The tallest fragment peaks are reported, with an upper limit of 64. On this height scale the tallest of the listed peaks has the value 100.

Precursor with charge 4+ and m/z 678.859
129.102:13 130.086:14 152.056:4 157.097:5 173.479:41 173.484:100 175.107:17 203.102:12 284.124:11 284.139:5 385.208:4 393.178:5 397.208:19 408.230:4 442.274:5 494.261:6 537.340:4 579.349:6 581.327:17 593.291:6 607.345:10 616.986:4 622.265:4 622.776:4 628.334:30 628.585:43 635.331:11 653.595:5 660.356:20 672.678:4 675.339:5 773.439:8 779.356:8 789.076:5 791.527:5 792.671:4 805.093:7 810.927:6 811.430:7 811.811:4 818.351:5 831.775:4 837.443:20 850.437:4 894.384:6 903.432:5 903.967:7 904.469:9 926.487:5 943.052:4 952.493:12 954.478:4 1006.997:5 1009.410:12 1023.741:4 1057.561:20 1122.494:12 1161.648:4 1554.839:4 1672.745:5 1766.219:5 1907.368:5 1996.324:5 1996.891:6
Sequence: TTPGELPLPWSEKDPYKLPSSIEK
Certainty: strong, 90%
Competing matches: nothing close
PTMs: none
Formula: C125H194N28O39
Matched intensity: 50%
Protein: Uncharacterized protein (CHLRE_16g651550v5, A8J9F6)
Species: Chlamydomonas reinhardtii
Order not shown by the fragments: G4-L6, P7-L8, S11-D14, P15-K17, P19-K24
Assigned peaks:
129.102 13 y1-H2O
130.086 14 y1-NH3
152.056 4 unknown
157.097 5 unknown
173.479 41 unknown
173.484 100 unknown
175.107 17 a2
203.102 12 b2
284.124 11 int. PGE
284.139 5 unknown
385.208 4 int. LPSS
393.178 5 unknown
397.208 19 int. PGEL
408.230 4 unknown
442.274 5 unknown
494.261 6 int. PGELP
537.340 4 unknown
579.349 6 unknown
581.327 17 y10^2
593.291 6 unknown
607.345 10 int. PGELPL
616.986 4 unknown
622.265 4 unknown
622.776 4 unknown
628.334 30 y22^4
628.585 43 y22^4 13C
635.331 11 y16^3
653.595 5 y23^4
660.356 20 y6
672.678 4 unknown
675.339 5 unknown
773.439 8 y7
779.356 8 unknown
789.076 5 unknown
791.527 5 unknown
792.671 4 unknown
805.093 7 y21^3
810.927 6 y14^2
811.430 7 y14^2 13C
811.811 4 unknown
818.351 5 unknown
831.775 4 unknown
837.443 20 y22^3
850.437 4 unknown
894.384 6 unknown
903.432 5 unknown
903.967 7 y15^2
904.469 9 y15^2 13C
926.487 5 unknown
943.052 4 unknown
952.493 12 y16^2
954.478 4 unknown
1006.997 5 unknown
1009.410 12 unknown
1023.741 4 unknown
1057.561 20 y18^2
1122.494 12 unknown
1161.648 4 y10
1554.839 4 unknown
1672.745 5 unknown
1766.219 5 unknown
1907.368 5 unknown
1996.324 5 unknown
1996.891 6 unknown

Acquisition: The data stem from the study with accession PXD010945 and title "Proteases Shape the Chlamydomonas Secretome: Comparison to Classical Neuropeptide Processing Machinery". Species sampled: Chlamydomonas reinhardtii. Sample conditions: material: soluble secretome of mating gametes; extract: SDS-PAGE gel slice, tryptic digest. Proteolysis was carried out with trypsin. Acquisition: HCD on Orbitrap Fusion.